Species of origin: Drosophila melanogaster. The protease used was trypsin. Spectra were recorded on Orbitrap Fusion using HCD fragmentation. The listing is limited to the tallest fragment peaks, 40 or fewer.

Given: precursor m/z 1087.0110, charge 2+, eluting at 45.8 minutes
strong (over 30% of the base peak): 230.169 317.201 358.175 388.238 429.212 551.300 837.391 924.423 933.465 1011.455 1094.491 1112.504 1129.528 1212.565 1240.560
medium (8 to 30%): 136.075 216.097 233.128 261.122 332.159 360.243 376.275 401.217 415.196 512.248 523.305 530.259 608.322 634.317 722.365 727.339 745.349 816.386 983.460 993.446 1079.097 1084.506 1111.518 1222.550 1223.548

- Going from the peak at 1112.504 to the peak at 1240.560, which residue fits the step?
  The spacing comes out at 128.056. That corresponds to glutamine (Q), residue mass 128.059.

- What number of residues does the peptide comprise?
  19 amino acid residues.

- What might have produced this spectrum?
  1. [TMT6plex]-SAYGNDSSTQPPYATSQAV: 99%

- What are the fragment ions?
  imm(Y)	136.075
internal SQ	216.097
cleaved tag	230.169
internal PY-CO	233.128
internal PY	261.122
b1	317.201
internal PYA	332.159
internal PPY	358.175
a2	360.243
b2	388.238
internal PPYA	429.212
a3	523.305
internal PPYAT	530.259
b3	551.300
b4	608.322
b5	722.365
b6	837.391
b7	924.423
y9	933.465
a8	983.460
b8-H2O	993.446
b8	1011.455
a9	1084.506
b9-H2O	1094.491
b9	1112.504
a10	1212.565
b10-H2O	1222.550
b10-H2O isotope	1223.548
b10	1240.560

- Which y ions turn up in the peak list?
  y9.

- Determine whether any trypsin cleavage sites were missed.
  None.

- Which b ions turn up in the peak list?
  b1, b2, b3, b4, b5, b6, b7, b8, b9 and b10.

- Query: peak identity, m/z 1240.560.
  The signal at m/z 1240.560 corresponds to b10, namely the first 10 residues (SAYGNDSSTQ), charge 1+.